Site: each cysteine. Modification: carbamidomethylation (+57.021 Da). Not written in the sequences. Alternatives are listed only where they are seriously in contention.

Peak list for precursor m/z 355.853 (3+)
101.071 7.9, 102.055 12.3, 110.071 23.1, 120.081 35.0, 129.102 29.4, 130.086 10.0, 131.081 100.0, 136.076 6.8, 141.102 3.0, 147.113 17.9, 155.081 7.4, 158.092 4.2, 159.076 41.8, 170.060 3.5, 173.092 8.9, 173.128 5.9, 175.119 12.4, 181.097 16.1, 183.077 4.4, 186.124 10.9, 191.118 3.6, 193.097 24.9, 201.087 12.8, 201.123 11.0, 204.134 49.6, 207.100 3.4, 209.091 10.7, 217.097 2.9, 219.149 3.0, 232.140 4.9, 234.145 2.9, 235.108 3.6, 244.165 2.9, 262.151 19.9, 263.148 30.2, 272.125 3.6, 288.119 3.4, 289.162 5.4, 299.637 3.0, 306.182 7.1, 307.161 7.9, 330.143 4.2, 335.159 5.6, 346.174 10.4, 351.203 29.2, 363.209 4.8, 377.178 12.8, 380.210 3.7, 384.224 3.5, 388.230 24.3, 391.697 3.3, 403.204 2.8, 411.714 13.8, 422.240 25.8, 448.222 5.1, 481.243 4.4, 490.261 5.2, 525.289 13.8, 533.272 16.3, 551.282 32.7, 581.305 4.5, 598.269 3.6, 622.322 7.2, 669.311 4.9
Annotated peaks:
175.119 y1
388.230 y4
525.289 y5
263.148 y5²⁺
363.209 y7²⁺
158.092 y1-NH3
411.714 y8-NH3²⁺
209.091 b2-H2O
102.055 a1
533.272 precursor²⁺
110.071 imm. H
Candidates, best first:
1. EPNSLHGGVR (90%)
Chemical formula: C44H72N16O15; Cleavages seen: 4 of 9; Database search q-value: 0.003; From protein: Galactose mutarotase (GALM, Q96C23); Position in protein: 102-111; Protein's organism: Homo sapiens; Neutral mass: 1064.537 Da

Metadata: The study covers Homo sapiens and Mus musculus. Conditions of this sample: material: pancreatic islets. Enzyme used for proteolysis: trypsin. Note that the data were acquired on Q Exactive with HCD fragmentation.